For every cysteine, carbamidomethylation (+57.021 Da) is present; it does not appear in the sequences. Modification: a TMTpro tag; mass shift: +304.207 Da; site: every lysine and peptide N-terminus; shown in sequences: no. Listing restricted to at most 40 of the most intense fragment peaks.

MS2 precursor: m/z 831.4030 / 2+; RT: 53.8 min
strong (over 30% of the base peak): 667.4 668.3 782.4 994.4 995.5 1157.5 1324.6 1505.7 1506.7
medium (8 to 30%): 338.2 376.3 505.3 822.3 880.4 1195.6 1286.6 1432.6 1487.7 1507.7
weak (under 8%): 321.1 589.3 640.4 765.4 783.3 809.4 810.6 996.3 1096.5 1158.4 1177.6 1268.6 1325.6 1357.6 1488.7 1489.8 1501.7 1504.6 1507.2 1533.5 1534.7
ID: AEYPDDTVEYR
Match probability: 99%
Modified residues: only the fixed ones | Theoretical neutral mass: 1660.7905 Da | Mass error: +0.6 ppm | Bond coverage: 10 of 10 | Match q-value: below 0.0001 | Organism: Streptomyces formicae | Residues whose order the peaks leave open: none
Fragment matches:
338.2: y2
667.4: y5
782.4: y6
994.4: y8
1157.5: y9
1286.6: y10
376.3: b1
505.3: b2
765.4: b4
880.4: b5
995.5: b6
1096.5: b7
1195.6: b8
1324.6: b9
1487.7: b10
1268.6: y10-H2O
1177.6: b8-H2O
640.4: a3
822.3: precursor-H2O 2+
783.3: y6 isotope
996.3: b6 isotope
1158.4: y9 isotope
1325.6: b9 isotope
1488.7: b10 isotope

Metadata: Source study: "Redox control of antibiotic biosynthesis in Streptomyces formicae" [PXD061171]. The sample was prepared from Streptomyces formicae. Conditions of this sample: material: whole-cell biomass; medium: SFM agar; time: 5 days growth. Digestion was done with trypsin. Spectra from Orbitrap Eclipse, fragmentation method CID. Fragments were measured at unit resolution, so match them within 0.5 m/z.